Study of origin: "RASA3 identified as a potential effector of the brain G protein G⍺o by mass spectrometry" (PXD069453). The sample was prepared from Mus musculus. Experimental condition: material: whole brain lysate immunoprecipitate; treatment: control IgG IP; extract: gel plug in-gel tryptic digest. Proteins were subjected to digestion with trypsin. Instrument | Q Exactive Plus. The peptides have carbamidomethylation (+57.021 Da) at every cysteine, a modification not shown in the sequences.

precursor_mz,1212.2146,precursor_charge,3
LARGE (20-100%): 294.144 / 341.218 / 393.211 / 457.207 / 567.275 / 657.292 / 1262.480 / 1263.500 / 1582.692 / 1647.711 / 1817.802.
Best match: QVINEGEEPENFFWVGIGAQKPYDDDAEYM(+15.99)K (0.60)
Measured neutral mass: 3633.622 Da
Peak assignments: 294.144 y2; 457.207 y3; 657.292 y5; 1262.480 y10; 1647.711 y28(2+); 341.218 b3; 393.211 y3-CH4SO; 1582.692 y14-CH4SO; 567.275 b5-NH3; 1817.802 precursor(2+)